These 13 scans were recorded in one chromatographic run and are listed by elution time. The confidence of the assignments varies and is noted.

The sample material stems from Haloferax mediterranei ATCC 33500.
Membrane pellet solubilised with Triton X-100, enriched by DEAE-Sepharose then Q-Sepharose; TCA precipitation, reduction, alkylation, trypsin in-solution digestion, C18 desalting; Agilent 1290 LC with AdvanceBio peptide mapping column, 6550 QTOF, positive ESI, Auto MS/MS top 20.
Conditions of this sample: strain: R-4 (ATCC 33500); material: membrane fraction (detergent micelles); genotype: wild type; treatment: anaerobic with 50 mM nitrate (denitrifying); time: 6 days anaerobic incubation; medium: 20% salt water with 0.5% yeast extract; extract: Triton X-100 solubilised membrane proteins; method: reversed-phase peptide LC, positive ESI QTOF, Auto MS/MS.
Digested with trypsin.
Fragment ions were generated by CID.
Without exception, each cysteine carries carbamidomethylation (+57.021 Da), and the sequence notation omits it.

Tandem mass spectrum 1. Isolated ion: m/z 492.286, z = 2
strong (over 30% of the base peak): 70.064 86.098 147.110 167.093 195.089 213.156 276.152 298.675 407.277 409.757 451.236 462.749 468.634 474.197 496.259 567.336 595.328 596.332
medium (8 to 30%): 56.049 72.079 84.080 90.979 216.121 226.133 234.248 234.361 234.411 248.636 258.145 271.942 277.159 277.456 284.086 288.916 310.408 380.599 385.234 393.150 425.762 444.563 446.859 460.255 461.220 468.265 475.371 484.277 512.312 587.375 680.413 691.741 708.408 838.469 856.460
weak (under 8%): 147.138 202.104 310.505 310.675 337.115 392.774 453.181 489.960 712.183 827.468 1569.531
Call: RNPQVIEK, 90%
Assignments: 86.098 is Imm-L/I, 276.152 is y2, 567.336 is a5, 70.064 is Imm-P, 595.328 is b5, 147.110 is y1, 496.259 is b4, 680.413 is a6, 248.636 is b4^2+, 468.265 is a4, 84.080 is Imm-K-NH3, 258.145 is y2-H2O, 708.408 is b6, 72.079 is Imm-V, 827.468 is y7

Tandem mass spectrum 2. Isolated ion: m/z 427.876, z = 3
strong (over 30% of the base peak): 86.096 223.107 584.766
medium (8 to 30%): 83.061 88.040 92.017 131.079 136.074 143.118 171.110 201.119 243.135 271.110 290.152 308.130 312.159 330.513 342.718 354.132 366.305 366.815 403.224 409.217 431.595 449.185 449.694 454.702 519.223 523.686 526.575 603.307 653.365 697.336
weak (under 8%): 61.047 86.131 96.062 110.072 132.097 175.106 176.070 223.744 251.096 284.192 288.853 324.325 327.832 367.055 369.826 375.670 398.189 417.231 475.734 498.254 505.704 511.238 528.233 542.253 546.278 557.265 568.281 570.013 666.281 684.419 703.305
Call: ISAHGTTESHEL, 90%
Assignments: 86.096 is Imm-L/I, 584.766 is y11^2+, 243.135 is y2-H2O, 409.217 is b4, 110.072 is Imm-H, 511.238 is b10^2+

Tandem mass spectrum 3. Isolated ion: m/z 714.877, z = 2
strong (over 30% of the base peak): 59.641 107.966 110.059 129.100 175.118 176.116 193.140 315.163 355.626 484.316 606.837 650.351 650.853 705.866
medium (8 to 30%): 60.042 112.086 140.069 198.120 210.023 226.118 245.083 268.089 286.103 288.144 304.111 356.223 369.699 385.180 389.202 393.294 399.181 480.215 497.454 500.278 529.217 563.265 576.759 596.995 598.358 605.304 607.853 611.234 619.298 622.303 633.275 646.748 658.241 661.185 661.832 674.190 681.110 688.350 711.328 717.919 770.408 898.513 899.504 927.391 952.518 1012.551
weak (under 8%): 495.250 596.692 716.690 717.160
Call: ESSLNKGDNPIVR, 99%
Assignments: 705.866 is precursor-H2O^2+, 650.853 is y12^2+ 13C, 650.351 is y12^2+, 175.118 is y1, 484.316 is y4, 606.837 is y11^2+, 315.163 is internal SLN, 286.103 is b3-H2O, 598.358 is y5, 1012.551 is y9, 770.408 is y7, 399.181 is b4-H2O, 304.111 is b3, 112.086 is Imm-R-NH3, 619.298 is b12-NH3^2+, 898.513 is y8

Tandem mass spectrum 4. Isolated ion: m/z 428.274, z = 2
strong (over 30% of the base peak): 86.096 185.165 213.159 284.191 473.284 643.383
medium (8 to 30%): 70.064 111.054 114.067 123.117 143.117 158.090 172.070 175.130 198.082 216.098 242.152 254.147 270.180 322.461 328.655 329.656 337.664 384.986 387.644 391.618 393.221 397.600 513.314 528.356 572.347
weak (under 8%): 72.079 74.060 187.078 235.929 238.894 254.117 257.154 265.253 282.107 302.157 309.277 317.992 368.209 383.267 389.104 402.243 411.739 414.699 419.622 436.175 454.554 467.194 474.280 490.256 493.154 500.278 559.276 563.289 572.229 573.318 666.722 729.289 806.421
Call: IVAVAAVGR, 99%
Assignments: 185.165 is a2, 86.096 is Imm-L/I, 213.159 is b2, 643.383 is y7, 473.284 is y5, 284.191 is b3, 572.347 is y6, 270.180 is internal VAV, 158.090 is y1-NH3, 72.079 is Imm-V, 383.267 is b4, 402.243 is y4

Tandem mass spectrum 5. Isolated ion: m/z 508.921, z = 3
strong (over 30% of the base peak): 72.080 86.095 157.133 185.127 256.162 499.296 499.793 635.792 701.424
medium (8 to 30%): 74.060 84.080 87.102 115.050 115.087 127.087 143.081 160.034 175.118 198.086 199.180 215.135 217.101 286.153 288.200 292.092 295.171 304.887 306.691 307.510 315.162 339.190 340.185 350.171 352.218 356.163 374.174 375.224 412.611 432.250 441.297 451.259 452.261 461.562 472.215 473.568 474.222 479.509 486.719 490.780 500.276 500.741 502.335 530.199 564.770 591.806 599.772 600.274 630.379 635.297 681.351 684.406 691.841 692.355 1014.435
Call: AALAALEDEEHVEK, 90%
Assignments: 86.095 is Imm-L/I, 256.162 is b3, 72.080 is Imm-V, 115.087 is a2, 143.081 is b2, 635.297 is y11^2+, 691.841 is y12^2+, 600.274 is y10^2+ 13C, 74.060 is y1^2+, 1014.435 is y8, 599.772 is y10^2+, 461.562 is y12^3+, 84.080 is Imm-K-NH3, 375.224 is y3

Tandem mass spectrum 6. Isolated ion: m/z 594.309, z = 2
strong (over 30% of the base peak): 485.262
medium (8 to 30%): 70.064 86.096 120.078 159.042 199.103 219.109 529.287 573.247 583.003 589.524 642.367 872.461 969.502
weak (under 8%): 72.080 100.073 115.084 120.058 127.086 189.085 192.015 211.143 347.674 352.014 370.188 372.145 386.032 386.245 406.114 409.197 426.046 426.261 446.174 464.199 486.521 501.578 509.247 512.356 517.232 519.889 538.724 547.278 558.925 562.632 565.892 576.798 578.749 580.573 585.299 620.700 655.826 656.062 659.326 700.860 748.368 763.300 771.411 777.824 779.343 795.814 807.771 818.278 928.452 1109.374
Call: FAPTELPWAR, 90%
Assignments: 485.262 is y8^2+, 70.064 is Imm-P, 872.461 is y7, 219.109 is b2, 86.096 is Imm-L/I, 642.367 is y5, 529.287 is y4, 969.502 is y8, 120.078 is Imm-F, 585.299 is precursor-H2O^2+, 771.411 is y6, 211.143 is internal LP

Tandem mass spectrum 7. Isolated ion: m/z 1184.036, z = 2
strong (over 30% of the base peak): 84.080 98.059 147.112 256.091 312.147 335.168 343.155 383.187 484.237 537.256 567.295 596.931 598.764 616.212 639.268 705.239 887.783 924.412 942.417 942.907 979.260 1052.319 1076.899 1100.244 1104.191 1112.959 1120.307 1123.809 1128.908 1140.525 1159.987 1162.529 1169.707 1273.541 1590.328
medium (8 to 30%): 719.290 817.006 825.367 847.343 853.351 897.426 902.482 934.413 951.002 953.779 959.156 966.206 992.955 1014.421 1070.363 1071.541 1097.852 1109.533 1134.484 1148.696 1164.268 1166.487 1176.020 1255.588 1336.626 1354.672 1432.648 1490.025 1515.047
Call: VPADTPPDEIGYVSEDDFSWK, 90%
Assignments: 84.080 is Imm-K-NH3, 484.237 is b5, 942.417 is y16^2+, 383.187 is b4, 147.112 is y1, 567.295 is y4, 1255.588 is b12, 1134.484 is y20^2+, 992.955 is y17^2+, 1354.672 is b13, 1336.626 is b13-H2O

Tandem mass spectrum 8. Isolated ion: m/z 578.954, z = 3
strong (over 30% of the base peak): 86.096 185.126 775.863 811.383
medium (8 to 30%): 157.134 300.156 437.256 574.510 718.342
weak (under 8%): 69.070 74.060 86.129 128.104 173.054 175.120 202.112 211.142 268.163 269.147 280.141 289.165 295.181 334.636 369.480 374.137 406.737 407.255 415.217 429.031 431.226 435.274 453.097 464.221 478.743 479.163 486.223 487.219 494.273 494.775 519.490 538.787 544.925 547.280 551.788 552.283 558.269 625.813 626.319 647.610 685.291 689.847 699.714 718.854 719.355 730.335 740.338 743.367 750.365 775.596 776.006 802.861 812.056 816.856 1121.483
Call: IADGEFDDLREWLR, 99%
Assignments: 86.096 is Imm-L/I, 775.863 is y12^2+, 811.383 is y13^2+, 185.126 is b2, 157.134 is a2, 718.342 is y11^2+, 300.156 is b3, 175.120 is y1, 494.775 is y7^2+ 13C, 802.861 is y13-NH3^2+, 494.273 is y7^2+, 689.847 is y10^2+, 551.788 is y8^2+, 486.223 is b5

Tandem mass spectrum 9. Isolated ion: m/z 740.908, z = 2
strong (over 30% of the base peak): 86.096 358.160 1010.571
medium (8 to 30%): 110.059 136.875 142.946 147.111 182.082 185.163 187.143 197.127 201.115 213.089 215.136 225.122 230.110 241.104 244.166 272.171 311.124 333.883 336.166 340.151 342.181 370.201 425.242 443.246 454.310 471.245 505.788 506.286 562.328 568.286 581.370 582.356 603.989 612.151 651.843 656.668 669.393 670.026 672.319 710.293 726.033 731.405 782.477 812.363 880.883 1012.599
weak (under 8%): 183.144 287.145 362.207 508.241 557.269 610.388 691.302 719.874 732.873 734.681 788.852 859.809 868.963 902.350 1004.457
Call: ELDIPMISGAPLPK, 99%
Assignments: 358.160 is b3, 1010.571 is y10, 86.096 is Imm-L/I, 471.245 is b4, 340.151 is b3-H2O, 506.286 is y10^2+ 13C, 505.788 is y10^2+, 215.136 is a2, 147.111 is y1, 782.477 is y8, 582.356 is y6, 225.122 is b2-H2O, 669.393 is y7, 562.328 is y11^2+, 244.166 is y2

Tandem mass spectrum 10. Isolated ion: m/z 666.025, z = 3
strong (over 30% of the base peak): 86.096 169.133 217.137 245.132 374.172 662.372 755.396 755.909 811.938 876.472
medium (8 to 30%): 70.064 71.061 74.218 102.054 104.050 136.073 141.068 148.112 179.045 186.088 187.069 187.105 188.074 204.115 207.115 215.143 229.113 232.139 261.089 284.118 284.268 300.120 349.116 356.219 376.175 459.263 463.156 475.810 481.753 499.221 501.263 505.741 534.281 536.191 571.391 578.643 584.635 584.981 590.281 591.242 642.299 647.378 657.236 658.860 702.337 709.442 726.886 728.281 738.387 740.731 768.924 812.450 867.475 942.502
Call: LMEIGEGTSEIQHLIIGR, 90%
Assignments: 755.396 is y14^2+, 374.172 is b3, 86.096 is Imm-L/I, 217.137 is a2, 662.372 is y12^2+, 811.938 is y15^2+, 876.472 is y16^2+, 245.132 is b2, 867.475 is y16-H2O^2+, 232.139 is y2, 726.886 is y13^2+, 261.089 is internal ME, 104.050 is Imm-M, 187.069 is internal GE, 571.391 is y5, 102.054 is Imm-E

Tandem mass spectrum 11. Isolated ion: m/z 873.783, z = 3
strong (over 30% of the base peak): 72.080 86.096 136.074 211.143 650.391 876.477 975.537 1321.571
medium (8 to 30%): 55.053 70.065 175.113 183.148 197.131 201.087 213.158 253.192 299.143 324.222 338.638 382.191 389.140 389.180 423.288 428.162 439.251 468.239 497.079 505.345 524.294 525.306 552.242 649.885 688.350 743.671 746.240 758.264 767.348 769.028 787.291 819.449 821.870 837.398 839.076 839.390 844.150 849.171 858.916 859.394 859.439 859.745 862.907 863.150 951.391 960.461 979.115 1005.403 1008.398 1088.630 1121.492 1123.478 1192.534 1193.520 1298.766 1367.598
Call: AAYQMQEEGIAEPILVGDTTTILR, 90%
Assignments: 86.096 is Imm-L/I, 876.477 is y8, 72.080 is Imm-V, 650.391 is y12^2+ 13C, 1321.571 is b12, 975.537 is y9, 136.074 is Imm-Y, 1298.766 is y12, 649.885 is y12^2+, 819.449 is y7, 70.065 is Imm-P, 1088.630 is y10, 859.439 is y8-NH3, 1008.398 is b9, 1192.534 is b11, 1121.492 is b10, 951.391 is b8

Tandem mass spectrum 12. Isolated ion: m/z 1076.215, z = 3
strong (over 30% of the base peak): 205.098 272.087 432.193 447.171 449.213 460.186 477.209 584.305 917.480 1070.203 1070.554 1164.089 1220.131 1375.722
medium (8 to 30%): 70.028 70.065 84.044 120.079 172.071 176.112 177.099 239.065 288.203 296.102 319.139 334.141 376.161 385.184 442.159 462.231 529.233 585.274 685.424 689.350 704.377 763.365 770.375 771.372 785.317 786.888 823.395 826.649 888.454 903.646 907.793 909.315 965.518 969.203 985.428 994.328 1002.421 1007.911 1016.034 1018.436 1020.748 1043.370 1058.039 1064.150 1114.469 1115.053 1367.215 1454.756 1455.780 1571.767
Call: GFNGTPTILVNGEQVKPTWDAIQTAVENAR, 60%; or other, 40%
Assignments: 1375.722 is y25^2+, 477.209 is b5, 449.213 is a5, 205.098 is b2, 460.186 is b5-NH3, 1220.131 is y22^2+, 1454.756 is y27^2+, 1367.215 is y25-NH3^2+, 120.079 is Imm-F, 376.161 is b4, 70.065 is Imm-P, 771.372 is b8-NH3, 1571.767 is y14, 385.184 is internal PTW, 770.375 is b8-H2O, 319.139 is b3, 888.454 is y8, 84.044 is Imm-E-H2O

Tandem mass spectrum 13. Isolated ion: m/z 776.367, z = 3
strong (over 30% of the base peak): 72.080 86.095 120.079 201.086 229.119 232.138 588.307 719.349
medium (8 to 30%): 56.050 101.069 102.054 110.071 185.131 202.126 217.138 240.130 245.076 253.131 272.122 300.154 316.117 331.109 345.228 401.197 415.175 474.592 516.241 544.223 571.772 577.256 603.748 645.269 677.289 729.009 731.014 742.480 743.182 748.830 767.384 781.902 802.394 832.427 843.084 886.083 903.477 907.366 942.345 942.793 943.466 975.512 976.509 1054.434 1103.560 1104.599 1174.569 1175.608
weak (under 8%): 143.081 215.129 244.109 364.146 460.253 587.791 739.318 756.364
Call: DLADETDFFVAEAALMQDIGR, 99%
Assignments: 201.086 is internal AE, 588.307 is y5, 86.095 is Imm-L/I, 719.349 is y6, 229.119 is b2, 232.138 is y2, 72.080 is Imm-V, 120.079 is Imm-F, 832.427 is y7, 903.477 is y8, 300.154 is b3, 907.366 is b8, 245.076 is internal DE, 102.054 is Imm-E, 645.269 is b6, 345.228 is y3, 1174.569 is y11, 544.223 is b5, 1103.560 is y10, 272.122 is internal AEA, 1054.434 is b9, 415.175 is b4, 101.069 is Imm-Q, 460.253 is y4, 587.791 is y11^2+, 143.081 is internal AA, 364.146 is internal TDF